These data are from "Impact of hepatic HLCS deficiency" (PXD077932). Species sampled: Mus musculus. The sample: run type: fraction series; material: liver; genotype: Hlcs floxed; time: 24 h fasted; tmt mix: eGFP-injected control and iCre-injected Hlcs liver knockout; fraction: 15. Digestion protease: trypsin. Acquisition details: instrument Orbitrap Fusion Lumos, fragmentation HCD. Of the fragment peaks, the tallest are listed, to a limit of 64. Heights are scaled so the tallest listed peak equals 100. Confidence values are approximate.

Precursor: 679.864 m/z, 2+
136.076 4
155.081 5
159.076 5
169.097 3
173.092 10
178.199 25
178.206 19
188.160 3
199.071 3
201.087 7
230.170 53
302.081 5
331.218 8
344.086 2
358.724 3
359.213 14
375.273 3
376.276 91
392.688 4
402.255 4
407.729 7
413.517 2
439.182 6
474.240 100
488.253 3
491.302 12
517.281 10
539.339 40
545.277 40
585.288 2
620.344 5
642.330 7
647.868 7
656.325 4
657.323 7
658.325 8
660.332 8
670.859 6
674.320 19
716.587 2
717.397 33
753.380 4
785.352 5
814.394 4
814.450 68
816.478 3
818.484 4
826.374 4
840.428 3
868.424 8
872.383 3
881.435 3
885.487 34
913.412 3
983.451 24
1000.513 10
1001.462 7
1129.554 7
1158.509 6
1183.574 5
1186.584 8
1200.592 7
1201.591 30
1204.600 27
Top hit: (+229.16)-EDAPPEDK(+229.16) [near certain, 99%]
PTMs: a TMT 6/10/11-plex tag on the N-terminus and a TMT 6/10/11-plex tag on K8; Share of listed intensity explained: 62%; Protein: Phosphatidate cytidylyltransferase 2 (Cds2, Q99L43); Protein positions: 11-18; Residues the ladder does not order: none
Interpreted peaks:
169.097  int AP
230.170  whole tag
331.218  a1
359.213  b1
376.276  y1
407.729  y5²⁺
439.182  int PPED
474.240  b2
491.302  y2
517.281  a3
545.277  b3
620.344  y3
642.330  b4
670.859  precursor-H2O²⁺
717.397  y4
814.450  y5
840.428  a6
868.424  b6
885.487  y6
983.451  b7
1000.513  y7